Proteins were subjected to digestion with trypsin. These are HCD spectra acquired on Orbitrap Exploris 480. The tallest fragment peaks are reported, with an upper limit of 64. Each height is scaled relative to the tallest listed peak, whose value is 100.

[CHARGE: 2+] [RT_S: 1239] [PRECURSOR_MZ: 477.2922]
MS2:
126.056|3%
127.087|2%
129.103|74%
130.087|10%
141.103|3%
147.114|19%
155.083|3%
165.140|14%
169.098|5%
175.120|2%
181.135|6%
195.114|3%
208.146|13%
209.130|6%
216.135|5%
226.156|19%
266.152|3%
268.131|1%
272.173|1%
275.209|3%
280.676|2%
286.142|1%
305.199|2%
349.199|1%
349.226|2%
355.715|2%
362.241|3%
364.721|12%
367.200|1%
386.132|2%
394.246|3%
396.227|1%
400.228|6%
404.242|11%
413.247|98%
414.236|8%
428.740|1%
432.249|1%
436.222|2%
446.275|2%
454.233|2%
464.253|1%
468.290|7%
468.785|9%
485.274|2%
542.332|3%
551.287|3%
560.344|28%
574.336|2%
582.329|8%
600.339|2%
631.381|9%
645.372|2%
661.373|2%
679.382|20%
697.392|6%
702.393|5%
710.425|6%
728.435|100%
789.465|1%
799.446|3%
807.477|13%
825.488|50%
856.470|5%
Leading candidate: KPPAPTSKK (prob. 0.99)
Modified residues: none
Precursor error: -0.8 ppm
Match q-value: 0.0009
Observed mass: 952.570 Da
Specificity: one end was not made by the enzyme
Order taken from the database: P5-T6
Annotated peaks: y1 (147.114); y2 (275.209); y3 (362.241); y5 (560.344); y5++ (280.676); y6 (631.381); y7 (728.435); y7++ (364.721); y8 (825.488); y8++ (413.247); b2 (226.156); b4 (394.246); b7 (679.382); b8 (807.477); b8++ (404.242); y1-H2O (129.103); y1-NH3 (130.087); y5-H2O (542.332); y7-H2O (710.425); y7-H2O++ (355.715); b2-H2O (208.146); b2-NH3 (209.130); b3-H2O (305.199); b6-H2O (574.336); b7-H2O (661.373); b8-H2O (789.465); prec-H2O++ (468.290); prec-NH3++ (468.785); internal PA-CO (141.103); internal PA (169.098); internal PP (195.114); internal SK (216.135); internal PPA (266.152); internal PTS-H2O (268.131); internal PTS (286.142); internal PAPT (367.200); internal PTSK (414.236); internal PAPTS (454.233); internal PPAPT (464.253); internal PPAPTS (551.287); internal PAPTSK (582.329)